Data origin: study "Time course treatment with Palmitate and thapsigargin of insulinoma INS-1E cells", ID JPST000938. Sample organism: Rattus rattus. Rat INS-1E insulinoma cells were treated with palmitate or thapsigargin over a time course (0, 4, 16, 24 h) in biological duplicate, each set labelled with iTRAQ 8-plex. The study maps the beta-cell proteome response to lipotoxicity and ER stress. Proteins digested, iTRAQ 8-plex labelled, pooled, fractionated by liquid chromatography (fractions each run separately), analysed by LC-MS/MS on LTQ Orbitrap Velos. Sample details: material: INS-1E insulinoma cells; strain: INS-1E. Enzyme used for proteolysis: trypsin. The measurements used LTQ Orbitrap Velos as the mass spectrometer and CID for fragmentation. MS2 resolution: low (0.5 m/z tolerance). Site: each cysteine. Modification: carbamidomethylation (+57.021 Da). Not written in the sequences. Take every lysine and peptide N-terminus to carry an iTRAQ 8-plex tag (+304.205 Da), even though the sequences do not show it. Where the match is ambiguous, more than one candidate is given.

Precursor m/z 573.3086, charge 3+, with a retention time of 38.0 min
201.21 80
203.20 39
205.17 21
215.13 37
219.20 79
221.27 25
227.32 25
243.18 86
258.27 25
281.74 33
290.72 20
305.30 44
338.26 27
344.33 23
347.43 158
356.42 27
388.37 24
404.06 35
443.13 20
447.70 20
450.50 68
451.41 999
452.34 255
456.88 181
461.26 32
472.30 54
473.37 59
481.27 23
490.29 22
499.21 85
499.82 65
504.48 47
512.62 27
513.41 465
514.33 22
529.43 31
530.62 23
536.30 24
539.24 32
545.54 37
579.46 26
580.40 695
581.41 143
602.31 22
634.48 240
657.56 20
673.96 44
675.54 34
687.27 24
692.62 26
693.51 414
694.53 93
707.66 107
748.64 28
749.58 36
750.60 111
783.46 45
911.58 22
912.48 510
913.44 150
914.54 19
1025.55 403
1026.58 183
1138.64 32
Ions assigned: {"290.72": "y2++", "347.43": "y3++", "404.06": "y4++", "451.41": "y1+", "456.88": "b5++", "513.41": "b6++", "580.40": "y2+", "581.41": "y2+ iso1", "675.54": "y3-H2O+", "693.51": "y3+", "694.53": "y3+ iso1", "783.46": "b4+", "912.48": "b5+", "913.44": "b5+ iso1", "1025.55": "b6+", "1026.58": "b6+ iso1", "1138.64": "b7+"}
Interpretation: M[Oxidation]SDEEILEK [99%]
Modifications: oxidation on M1; Formula: C59[13C]14H124N16[15N]2O26S; Matched intensity: 67%; Bonds covered: 5 of 8; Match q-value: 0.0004; Protein: Serine/threonine-protein kinase PAK 1 (Pak1, P35465)